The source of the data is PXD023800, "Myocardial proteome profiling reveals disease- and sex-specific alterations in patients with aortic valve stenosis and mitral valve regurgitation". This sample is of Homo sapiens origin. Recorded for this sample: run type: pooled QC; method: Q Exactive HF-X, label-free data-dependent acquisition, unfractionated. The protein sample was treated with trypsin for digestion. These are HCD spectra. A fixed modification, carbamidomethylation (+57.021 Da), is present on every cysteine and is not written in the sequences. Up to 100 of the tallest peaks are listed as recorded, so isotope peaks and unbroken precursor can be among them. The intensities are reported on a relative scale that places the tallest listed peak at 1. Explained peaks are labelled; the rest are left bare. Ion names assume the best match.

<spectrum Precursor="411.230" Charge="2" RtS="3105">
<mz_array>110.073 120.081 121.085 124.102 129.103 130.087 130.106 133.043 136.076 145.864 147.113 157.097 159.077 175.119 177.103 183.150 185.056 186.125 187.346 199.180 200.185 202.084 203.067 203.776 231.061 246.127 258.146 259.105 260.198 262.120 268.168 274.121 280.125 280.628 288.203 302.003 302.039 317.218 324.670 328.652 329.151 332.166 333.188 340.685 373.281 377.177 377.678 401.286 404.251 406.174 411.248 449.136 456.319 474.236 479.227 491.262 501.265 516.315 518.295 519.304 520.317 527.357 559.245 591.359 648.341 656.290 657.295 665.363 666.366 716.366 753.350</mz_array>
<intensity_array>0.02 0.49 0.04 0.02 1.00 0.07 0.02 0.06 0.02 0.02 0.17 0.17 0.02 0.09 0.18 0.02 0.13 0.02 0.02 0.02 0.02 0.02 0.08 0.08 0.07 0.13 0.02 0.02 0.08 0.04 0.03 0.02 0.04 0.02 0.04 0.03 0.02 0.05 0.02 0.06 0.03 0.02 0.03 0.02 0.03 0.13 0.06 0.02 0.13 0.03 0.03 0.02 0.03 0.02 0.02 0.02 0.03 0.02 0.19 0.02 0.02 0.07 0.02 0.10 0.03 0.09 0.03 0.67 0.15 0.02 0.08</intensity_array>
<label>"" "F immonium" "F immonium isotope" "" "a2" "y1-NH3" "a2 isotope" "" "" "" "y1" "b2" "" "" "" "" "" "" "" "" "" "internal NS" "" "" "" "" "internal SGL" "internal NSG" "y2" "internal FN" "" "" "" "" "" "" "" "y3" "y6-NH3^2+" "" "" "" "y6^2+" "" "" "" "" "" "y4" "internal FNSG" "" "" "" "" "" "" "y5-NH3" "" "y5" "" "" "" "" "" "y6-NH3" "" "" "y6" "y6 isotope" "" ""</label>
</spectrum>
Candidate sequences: {"GVFNSGLK": "99%"}
Modifications: none
Calculated monoisotopic mass: 820.4443 Da
Share of listed intensity explained: 61%
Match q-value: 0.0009
Neutral mass: 820.445 Da